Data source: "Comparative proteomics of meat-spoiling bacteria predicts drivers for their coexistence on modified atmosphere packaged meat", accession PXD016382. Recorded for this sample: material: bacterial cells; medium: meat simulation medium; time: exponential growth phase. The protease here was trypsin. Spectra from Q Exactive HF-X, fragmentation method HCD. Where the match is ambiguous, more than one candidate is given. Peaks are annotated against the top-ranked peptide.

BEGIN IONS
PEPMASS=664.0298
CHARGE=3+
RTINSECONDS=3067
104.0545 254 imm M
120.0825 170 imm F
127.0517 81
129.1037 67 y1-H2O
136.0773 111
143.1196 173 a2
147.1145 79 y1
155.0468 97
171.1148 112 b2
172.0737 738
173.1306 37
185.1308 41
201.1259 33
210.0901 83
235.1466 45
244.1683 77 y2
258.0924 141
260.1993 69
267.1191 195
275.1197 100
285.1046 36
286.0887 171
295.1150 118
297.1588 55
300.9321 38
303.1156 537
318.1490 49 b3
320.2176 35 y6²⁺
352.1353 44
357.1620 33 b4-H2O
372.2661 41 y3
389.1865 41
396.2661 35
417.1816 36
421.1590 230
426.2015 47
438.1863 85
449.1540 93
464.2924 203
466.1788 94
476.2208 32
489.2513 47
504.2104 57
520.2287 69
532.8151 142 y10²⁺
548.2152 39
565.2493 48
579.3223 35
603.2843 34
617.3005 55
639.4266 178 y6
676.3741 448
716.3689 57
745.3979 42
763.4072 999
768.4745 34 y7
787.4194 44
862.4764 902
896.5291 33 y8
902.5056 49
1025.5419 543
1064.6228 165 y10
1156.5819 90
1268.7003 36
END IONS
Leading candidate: AVM(ox)GFSIGFPAQEPGIKPK
ID confidence: probable, 95%
Chemical formula: C92H144N22O25S
Theoretical neutral mass: 1989.0394 Da
Precursor mass error: +14.2 ppm
Intensity explained: 18%
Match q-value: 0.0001
From protein: Nitroreductase family protein (KII88_08995, A0AB35G242)
Position in protein: 158-176
Species: Leuconostoc gelidum
Observed mass: 1989.068 Da
Residues whose order the peaks leave open: A1-V2, G4-F9, P10-A11, P14-I16
Further peaks fit a co-eluting peptide: GNMYVSPDGFLK (2+, m/z 664.33): 172.07 = b2 | 260.20 = y2 | 303.12 = b3 | 464.29 = y4 | 466.18 = b4 | 565.25 = b5 | 579.32 = y5 | 676.37 = y6 | 763.41 = y7 | 862.48 = y8 | 1025.54 = y9 | 1156.58 = y10